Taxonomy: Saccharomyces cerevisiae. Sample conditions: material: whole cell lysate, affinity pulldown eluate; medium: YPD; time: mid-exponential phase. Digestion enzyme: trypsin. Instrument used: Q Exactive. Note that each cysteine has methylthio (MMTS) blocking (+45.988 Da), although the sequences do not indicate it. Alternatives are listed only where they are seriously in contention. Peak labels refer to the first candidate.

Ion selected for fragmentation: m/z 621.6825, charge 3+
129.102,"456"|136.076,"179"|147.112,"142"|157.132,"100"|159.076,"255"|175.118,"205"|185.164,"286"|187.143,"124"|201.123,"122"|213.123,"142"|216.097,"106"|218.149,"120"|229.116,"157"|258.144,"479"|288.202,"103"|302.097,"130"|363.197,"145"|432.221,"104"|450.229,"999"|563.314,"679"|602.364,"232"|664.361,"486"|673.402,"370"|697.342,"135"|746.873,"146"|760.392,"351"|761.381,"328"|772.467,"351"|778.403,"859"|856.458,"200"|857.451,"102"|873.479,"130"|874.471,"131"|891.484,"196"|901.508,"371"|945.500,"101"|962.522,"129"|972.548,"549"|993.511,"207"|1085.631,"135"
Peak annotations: {"175.118": "y1", "363.197": "y3", "450.229": "y4", "563.314": "y5", "664.361": "y6", "778.403": "y7", "891.484": "y8", "962.522": "y9", "602.364": "b5", "673.402": "b6", "772.467": "b7", "901.508": "b8", "972.548": "b9", "1085.631": "b10", "432.221": "y4-H2O", "760.392": "y7-H2O", "761.381": "y7-NH3", "873.479": "y8-H2O", "945.500": "y9-NH3", "201.123": "internal IS", "216.097": "internal NT", "229.116": "internal VE"}
First choice: KIFNVAVEALNTISSTR (prob. 99%)
Modifications: none
Calculated monoisotopic mass: 1862.0262 Da
Precursor mass error: -0.3 ppm
Explained intensity: 67%
Bonds covered: 11 of 16
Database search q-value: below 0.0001
From protein: E3 ubiquitin-protein ligase TOM1 (TOM1, Q03280)
Order taken from the database: K1-V5, S15-T16